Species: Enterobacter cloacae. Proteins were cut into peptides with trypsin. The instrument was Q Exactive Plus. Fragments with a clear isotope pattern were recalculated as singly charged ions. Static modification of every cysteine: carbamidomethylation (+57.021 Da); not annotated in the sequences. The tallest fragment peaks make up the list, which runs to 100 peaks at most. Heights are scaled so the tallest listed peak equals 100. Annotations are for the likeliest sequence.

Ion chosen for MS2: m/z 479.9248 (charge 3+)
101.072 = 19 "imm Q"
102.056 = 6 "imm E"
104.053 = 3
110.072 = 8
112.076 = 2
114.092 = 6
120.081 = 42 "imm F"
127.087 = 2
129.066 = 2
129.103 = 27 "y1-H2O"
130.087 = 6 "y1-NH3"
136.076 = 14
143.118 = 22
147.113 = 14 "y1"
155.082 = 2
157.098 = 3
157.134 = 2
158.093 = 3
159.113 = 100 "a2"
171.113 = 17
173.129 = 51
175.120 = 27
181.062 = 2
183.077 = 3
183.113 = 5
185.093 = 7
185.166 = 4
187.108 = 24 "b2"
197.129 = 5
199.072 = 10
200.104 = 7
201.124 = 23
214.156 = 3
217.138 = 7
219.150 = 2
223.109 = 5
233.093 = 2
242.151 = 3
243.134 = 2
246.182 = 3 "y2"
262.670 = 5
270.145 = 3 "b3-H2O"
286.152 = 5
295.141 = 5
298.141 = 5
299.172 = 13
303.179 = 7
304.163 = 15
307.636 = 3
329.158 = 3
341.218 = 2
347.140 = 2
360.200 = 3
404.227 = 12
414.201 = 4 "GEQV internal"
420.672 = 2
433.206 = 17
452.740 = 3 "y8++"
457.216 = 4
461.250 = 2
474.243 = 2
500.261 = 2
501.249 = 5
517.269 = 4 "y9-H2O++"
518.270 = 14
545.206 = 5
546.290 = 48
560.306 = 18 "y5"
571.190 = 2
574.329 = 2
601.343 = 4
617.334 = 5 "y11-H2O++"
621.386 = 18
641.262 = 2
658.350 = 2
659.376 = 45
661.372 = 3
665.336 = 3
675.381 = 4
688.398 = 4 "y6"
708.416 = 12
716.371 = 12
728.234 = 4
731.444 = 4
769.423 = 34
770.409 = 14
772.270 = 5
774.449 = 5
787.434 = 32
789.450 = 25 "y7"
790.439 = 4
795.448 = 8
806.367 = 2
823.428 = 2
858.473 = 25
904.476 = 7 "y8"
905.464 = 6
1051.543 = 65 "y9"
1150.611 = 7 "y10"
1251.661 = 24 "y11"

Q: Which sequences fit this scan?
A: SVTVFDTKGEQVK - 99%